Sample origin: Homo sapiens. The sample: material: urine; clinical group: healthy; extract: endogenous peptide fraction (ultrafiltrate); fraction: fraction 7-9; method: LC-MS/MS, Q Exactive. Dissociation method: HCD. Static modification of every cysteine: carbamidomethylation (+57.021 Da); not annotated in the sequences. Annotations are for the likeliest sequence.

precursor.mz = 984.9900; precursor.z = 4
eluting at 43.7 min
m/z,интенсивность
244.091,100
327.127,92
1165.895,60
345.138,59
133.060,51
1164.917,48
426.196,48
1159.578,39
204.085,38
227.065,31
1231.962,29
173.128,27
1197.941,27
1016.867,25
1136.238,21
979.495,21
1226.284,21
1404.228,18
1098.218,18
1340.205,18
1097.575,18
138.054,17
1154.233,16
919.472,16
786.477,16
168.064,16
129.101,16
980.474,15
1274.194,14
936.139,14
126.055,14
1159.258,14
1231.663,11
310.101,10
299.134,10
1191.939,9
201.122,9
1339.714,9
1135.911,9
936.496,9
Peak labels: 129.101 (y1-H2O); 173.128 (int(TV-CO)); 201.122 (int(TV)); 227.065 (b2-NH3); 244.091 (b2); 327.127 (b3-H2O); 345.138 (b3); 426.196 (b4-H2O); 786.477 (y7); 936.496 (y25+++); 980.474 (p-H2O++++); 1016.867 (y27+++); 1136.238 (y30+++); 1231.962 (y33+++); 1274.194 (y23++); 1339.714 (y24++); 1340.205 (y24++ M+1); 1404.228 (y25++)
Best match: DQTVSDNELQEMSN[Deamidated]QGSKYVNKEIQNAVNGVKQIK
ID confidence: 15%
Other contenders: DQTVSDNELQEMSNQGSKYVN[Deamidated]KEIQNAVNGVKQIK - 10%; DQTVSDNELQEMSNQGSKYVNKEIQN[Deamidated]AVNGVKQIK - 10%; DQTVSDNELQEMSNQGSKYVNKEIQ[Deamidated]NAVNGVKQIK - 10%; other - 55%
Neutral mass: 3935.931 Da